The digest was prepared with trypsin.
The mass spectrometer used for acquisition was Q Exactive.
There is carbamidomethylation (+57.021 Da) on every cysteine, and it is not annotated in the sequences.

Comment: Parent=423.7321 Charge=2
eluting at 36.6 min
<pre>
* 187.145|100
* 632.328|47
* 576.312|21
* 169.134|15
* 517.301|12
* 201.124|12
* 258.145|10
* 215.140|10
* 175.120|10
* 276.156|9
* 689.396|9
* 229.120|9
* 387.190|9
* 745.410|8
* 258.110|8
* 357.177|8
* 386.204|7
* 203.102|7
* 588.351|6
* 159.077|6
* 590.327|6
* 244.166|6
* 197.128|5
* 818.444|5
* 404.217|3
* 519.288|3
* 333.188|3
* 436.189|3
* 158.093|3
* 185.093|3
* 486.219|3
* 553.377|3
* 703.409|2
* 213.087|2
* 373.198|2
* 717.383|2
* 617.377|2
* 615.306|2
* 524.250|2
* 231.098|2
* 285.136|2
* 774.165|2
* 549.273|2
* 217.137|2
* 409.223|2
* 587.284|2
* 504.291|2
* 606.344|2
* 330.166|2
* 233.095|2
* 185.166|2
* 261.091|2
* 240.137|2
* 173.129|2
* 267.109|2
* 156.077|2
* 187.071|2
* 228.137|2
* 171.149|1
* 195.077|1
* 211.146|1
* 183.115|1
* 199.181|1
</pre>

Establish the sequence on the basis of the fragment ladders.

In neutral form, the 2+ precursor at m/z 423.7321 has a mass of 845.450 Da.

y ladder as read from the C-terminus, with water plus a proton (19.018) as the base:
y2 276.156: +257.138 = a gap consistent with E + K, or R + T
y3 404.217: +128.061 = Q
y4 517.301: +113.084 = L/I
y5 632.328: +115.027 = D
y6 745.410: +113.082 = L/I
From the end of the y ladder to the whole peptide (MH+): 101.05 = T

b ladder from the N-terminus, baseline proton = 1.007:
b2 215.140: +214.133 = a gap consistent with L/I + T
b3 330.166: +115.026 = D

These singly charged ions give only part of the sequence: TLDLQ<257.138>. Read L as L or I.

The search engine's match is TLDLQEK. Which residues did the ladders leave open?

EK weighs 257.138, for the gap of 257.138.
The peptide's calculated mass is 845.449 Da.

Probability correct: 0.99
Fragment assignments: {"a2": 187.145, "b2-H2O": 197.128, "int(LD-CO)": 201.124, "b2": 215.140, "int(LD)": 229.120, "int(QE)": 258.110, "y2-H2O": 258.145, "y2": 276.156, "b3": 330.166, "int(DLQ)": 357.177, "y3-H2O": 386.204, "y3-NH3": 387.190, "y3": 404.217, "int(DLQE)": 486.219, "y4": 517.301, "y5-NH3": 615.306, "y5": 632.328, "y6": 745.410}